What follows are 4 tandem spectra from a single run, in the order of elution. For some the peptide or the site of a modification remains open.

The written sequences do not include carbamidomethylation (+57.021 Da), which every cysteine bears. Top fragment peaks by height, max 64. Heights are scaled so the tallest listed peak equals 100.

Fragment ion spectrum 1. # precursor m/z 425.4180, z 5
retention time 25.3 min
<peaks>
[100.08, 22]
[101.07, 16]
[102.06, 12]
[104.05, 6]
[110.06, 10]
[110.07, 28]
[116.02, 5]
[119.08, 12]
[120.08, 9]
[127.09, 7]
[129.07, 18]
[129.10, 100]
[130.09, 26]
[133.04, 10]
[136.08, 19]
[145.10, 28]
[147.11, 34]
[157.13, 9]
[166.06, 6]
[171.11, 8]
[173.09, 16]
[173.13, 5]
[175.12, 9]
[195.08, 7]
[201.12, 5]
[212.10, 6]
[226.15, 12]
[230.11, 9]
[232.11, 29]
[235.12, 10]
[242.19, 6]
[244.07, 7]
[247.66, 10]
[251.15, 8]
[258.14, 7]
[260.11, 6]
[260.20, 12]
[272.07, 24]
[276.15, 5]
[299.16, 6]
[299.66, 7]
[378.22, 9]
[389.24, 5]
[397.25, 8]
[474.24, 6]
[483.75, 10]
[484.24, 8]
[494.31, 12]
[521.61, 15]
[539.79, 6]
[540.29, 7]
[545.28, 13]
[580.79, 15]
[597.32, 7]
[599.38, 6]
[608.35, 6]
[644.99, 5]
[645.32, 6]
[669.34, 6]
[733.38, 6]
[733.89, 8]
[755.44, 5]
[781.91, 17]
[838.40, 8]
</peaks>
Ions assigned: 147.11 y1 +K, 260.20 y2 +L, 397.25 y3 +H, 494.31 y4 +P, 247.66 y4++, 608.35 y5 +N, 838.40 y7 +DD, 483.75 y8++ +K, 540.29 y9++ +I, 669.34 y11++ +EE, 733.38 y12++ +K, 781.91 y13++ +P, 521.61 y13+++, 173.09 b2 +AT, 129.10 y1-H2O, 130.09 y1-NH3, 242.19 y2-H2O, 145.10 a2, 484.24 PKEE internal, 597.32 PKEEI internal, 101.07 immonium Q, 102.06 immonium E, 110.07 immonium H, 133.04 immonium C(cam), 733.89 y12++ isotope
Best candidate: ATQCVPKEEIKDDNPHLK as its M+1 isotope (probable, 90%)
Calculated mass: 2121.0525 Da; Protein match: GrpE protein homolog 1, mitochondrial (GRPEL1, Q9HAV7); Position in protein: 121-138; Residues the ladder does not order: A1-T2, Q3-V5

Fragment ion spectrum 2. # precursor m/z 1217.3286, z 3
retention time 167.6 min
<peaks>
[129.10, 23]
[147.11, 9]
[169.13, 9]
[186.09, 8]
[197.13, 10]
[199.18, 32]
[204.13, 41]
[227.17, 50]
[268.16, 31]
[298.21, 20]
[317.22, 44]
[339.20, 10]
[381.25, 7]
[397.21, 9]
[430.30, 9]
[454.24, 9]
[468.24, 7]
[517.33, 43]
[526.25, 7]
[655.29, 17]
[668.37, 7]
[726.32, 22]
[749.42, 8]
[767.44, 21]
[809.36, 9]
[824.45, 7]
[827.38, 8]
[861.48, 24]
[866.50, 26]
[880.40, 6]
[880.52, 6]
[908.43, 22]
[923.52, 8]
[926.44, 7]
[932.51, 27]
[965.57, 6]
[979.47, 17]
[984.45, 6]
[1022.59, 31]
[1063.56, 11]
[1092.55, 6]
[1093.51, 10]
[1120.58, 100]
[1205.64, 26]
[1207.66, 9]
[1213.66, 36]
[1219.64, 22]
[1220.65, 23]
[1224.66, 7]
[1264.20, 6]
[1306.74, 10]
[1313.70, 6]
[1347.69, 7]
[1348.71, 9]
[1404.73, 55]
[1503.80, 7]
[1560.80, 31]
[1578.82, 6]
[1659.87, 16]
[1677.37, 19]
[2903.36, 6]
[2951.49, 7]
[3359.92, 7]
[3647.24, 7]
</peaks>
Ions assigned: 147.11 y1 +K, 204.13 y2 +G, 317.22 y3 +L, 430.30 y4 +I, 517.33 y5 +S, 861.48 y8 +CAI, 932.51 y9 +A, 1063.56 y10 +M, 1120.58 y11 +G, 1219.64 y12 +V, 1347.69 y13 +Q, 1404.73 y14 +G, 1503.80 y15 +V, 1560.80 y16 +G, 1659.87 y17 +V, 1213.66 y24++, 1313.70 y26++ +TV, 227.17 b2 +LI, 298.21 b3 +A, 129.10 y1-H2O, 1205.64 b12-H2O, 199.18 a2, 169.13 PV-CO internal, 186.09 GQ internal, 197.13 PV internal, 268.16 APV internal, 339.20 APVA internal, 381.25 IAPV internal, 397.21 PVAE internal, 454.24 PNNK internal, 526.25 PVAEE internal, 655.29 PVAEEE internal, 668.37 PNNKIT internal, 1220.65 y12 isotope
Best candidate: LIAPVAEEEATVPNNKITVVGVGQVGMACAISILGK as its M+1 isotope (probable, 90%)
Calculated mass: 3647.9630 Da; Protein match: L-lactate dehydrogenase B chain (LDHB, P07195); Position in protein: 8-43; Residues the ladder does not order: P4-A10, T11-V12, P13-V19, C29-I31

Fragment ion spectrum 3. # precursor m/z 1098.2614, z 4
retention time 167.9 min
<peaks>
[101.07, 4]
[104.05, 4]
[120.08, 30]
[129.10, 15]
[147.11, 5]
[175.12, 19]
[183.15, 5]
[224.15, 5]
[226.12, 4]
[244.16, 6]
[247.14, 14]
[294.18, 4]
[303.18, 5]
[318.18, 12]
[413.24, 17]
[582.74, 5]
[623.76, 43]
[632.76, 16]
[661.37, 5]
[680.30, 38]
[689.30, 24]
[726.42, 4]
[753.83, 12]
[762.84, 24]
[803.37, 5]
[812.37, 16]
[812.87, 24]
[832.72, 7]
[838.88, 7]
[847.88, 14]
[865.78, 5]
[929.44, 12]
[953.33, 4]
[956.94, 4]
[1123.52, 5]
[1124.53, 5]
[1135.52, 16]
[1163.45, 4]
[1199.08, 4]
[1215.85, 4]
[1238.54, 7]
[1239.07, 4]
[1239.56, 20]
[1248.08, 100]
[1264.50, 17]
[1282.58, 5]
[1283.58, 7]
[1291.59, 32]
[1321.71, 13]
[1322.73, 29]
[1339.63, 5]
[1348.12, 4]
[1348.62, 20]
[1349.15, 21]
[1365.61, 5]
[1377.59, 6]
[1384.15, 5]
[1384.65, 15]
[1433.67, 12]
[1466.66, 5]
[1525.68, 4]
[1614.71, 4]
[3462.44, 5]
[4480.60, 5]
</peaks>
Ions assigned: 175.12 y1 +R, 929.44 y7, 1123.52 y9 +GH, 1238.54 y10 +D, 1466.66 y12 +LD, 956.94 y16++, 1135.52 y20++, 1248.08 y22++ +PQ, 1291.59 y23++ +S, 1348.12 y24++ +L, 953.33 b8, 1163.45 b10 +PI, 1264.50 b11 +T, 632.76 b11++, 1377.59 b12 +L, 689.30 b12++, 762.84 b13++ +F, 812.37 b14++ +V, 847.88 b15++ +A, 1239.07 b23++, 1239.56 y22-NH3++, 1282.58 y23-H2O++, 1339.63 y24-NH3++, 623.76 b11-H2O++, 680.30 b12-H2O++, 753.83 b13-H2O++, 803.37 b14-H2O++, 838.88 b15-H2O++, 226.12 PQ internal, 247.14 FV internal, 318.18 FVA internal, 101.07 immonium Q, 104.05 immonium M, 120.08 immonium F, 812.87 b14++ isotope, 1124.53 y9 isotope, 1348.62 y24++ isotope
Best candidate: SSECMKDDPITLFVALSPQGTAQGELFLDDGHTFNYQTR as its M+1 isotope (uncertain, 50%) / SSECMKDDPITLFVALSPQ[Deamidated]GTAQGELFLDDGHTFNYQTR (outside chance, 35%) / another sequence or form (outside chance, 15%)
Protein match: Neutral alpha-glucosidase AB (GANAB, Q14697); Position in protein: 819-857

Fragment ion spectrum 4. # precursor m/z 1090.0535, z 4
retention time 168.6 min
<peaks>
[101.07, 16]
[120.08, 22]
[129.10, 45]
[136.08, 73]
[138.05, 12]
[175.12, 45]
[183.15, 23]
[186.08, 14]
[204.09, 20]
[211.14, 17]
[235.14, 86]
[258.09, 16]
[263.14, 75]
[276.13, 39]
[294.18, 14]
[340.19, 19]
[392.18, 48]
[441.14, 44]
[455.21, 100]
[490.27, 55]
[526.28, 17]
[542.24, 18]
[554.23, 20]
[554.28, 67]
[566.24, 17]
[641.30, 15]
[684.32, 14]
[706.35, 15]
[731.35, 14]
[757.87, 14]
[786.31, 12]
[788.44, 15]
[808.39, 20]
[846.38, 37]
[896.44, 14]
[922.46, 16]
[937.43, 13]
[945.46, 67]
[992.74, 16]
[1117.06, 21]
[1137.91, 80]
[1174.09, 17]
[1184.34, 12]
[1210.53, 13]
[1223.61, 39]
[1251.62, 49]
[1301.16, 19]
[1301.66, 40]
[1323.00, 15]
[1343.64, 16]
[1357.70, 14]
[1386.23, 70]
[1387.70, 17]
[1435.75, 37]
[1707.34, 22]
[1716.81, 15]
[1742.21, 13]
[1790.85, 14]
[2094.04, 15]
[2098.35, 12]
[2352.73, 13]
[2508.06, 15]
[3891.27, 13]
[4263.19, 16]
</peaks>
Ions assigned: 175.12 y1 +R, 757.87 y13++, 808.39 y14++ +T, 1251.62 y22++, 1301.16 y23++ +V, 1357.70 y24++ +L, 1386.23 y25++ +G, 1435.75 y26++ +V, 1137.91 y31+++, 263.14 b2 +YV, 392.18 b3 +E, 731.35 b6 +PIE, 846.38 b7 +D, 945.46 b8 +V, 235.14 a2, 183.15 PI-CO internal, 211.14 PI internal, 258.09 PC internal, 276.13 QF internal, 340.19 EPI internal, 455.21 PIED internal, 542.24 PCGNI internal, 554.28 PIEDV internal, 641.30 PCGNIV internal, 101.07 immonium Q, 120.08 immonium F, 136.08 immonium Y, 1301.66 y23++ isotope
Best candidate: YVEPIEDVPCGNIVGLVGVDQFLVKTGTITTFEHAHNMR as its M+1 isotope (probable, 90%)
Calculated mass: 4355.1719 Da; Protein match: Elongation factor 2 (EEF2, P13639); Position in protein: 457-495; Residues the ladder does not order: Y1-V2, P4-E6, P9-I13, G18-K25, G27-M38

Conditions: Sample organism: Homo sapiens. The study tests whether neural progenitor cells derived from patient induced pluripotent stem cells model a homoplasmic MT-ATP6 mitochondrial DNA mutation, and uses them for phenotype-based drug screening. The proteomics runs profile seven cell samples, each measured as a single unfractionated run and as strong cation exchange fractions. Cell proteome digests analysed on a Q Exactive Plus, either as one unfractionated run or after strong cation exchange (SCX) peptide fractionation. Sample conditions: method: strong cation exchange fractionation; extract: strong cation exchange peptide fraction; fraction: SCX fraction X. Proteolytic enzyme: trypsin. Fragmentation was carried out by HCD.